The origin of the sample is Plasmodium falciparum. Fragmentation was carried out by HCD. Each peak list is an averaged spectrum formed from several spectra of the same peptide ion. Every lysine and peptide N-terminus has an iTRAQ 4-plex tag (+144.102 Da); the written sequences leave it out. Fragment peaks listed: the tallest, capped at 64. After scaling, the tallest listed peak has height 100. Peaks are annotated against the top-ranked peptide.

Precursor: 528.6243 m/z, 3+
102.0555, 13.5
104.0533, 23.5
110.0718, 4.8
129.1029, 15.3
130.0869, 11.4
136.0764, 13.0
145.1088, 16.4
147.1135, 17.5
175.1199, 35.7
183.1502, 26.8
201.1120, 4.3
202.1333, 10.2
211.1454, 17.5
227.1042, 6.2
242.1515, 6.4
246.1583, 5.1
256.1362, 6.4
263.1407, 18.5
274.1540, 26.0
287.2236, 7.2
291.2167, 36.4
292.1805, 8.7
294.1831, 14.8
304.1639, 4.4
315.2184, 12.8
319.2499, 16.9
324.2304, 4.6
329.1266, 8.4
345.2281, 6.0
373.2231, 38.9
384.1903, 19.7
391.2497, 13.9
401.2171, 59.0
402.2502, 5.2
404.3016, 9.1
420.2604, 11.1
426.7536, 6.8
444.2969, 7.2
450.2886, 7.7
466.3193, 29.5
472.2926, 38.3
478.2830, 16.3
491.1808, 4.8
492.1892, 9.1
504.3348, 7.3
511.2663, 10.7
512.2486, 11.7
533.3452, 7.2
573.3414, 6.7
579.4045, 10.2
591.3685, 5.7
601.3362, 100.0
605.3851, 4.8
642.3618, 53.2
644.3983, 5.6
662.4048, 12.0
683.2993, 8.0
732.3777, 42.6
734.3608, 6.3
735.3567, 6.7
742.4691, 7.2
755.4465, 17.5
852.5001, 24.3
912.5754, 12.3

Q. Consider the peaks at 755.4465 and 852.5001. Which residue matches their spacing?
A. The residue mass of proline (P) is 97.0528, which matches the gap of 97.0536.

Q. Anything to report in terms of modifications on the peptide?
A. No.

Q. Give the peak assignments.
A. y1 +R at 175.12 | y2 +E at 304.16 | y3 +P at 401.22 | y3²⁺ at 201.11 | y5 +LQ at 642.36 | y6 +L at 755.45 | y7 +P at 852.50 | y7²⁺ at 426.75 | b1 +E at 274.15 | b2 +V at 373.22 | b3 +V at 472.29 | b4 +E at 601.34 | b5 +M at 732.38 | y3-NH3 at 384.19 | y4-H2O at 511.27 | y4-NH3 at 512.25 | y4-H2O²⁺ at 256.14 | a1 at 246.16 | a2 at 345.23 | a3 at 444.30 | a4 at 573.34 | int PL-CO at 183.15 | int PL at 211.15 | int PE at 227.10 | int LQ at 242.15 | int PLL at 324.23 | imm. E at 102.06 | imm. M at 104.05 | tag ion at 145.11

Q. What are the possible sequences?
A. EVVEMPLLQPER [firm, 99%]

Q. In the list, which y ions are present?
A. y1, y2, y3, y5, y6 and y7.